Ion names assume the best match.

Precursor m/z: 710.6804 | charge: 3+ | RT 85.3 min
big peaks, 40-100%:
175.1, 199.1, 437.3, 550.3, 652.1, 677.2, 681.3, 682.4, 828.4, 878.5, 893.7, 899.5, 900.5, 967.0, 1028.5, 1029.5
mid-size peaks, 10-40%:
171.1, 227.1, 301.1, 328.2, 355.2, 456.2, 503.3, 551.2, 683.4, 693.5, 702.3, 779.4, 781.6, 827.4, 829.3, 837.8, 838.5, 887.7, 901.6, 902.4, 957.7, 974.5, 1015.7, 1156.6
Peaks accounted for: y1 +R = 175.1, y3 +FD = 437.3, y4 +L = 550.3, y5 +M = 681.3, y6 +F = 828.4, y7 +A = 899.5, y8 +E = 1028.5, y9 +K = 1156.6, y12²⁺ +EEF = 781.6, y13²⁺ +I = 837.8, y14²⁺ +Q = 902.4, y16³⁺ +PE = 677.2, b2 +TP = 199.1, b3 +E = 328.2, b4 +Q = 456.2, b7 +IEE = 827.4, b8 +F = 974.5, b11²⁺ +KEA = 652.1, a2 = 171.1, y6 M+1 = 829.3, y7 M+1 = 900.5, y8 M+1 = 1029.5
Best candidate: TPEQIEEFKEAFMLFDR
Probability: 99%
Alternatives: none close
PTMs: none; Molecular formula: C97H144N22O30S; Theoretical neutral mass: 2129.0139 Da; Error: +2.5 ppm; Cleavages seen: 14 of 16; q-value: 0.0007; Source protein: Myosin light chain 3 (MYL3, P08590); Protein's organism: Homo sapiens; Observed mass: 2129.019 Da; Cleavage: one end was not made by the enzyme

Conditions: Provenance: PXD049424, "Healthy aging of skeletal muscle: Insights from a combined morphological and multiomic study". Organism(s): Homo sapiens. The sample: material: skeletal muscle biopsy; clinical group: healthy (no neuromuscular disorder); extract: whole tissue protein lysate, tryptic digest. Digested with trypsin. Spectra were acquired by HCD fragmentation; the instrument was Orbitrap Fusion Lumos. Fragments were measured at unit resolution, so match them within 0.5 m/z.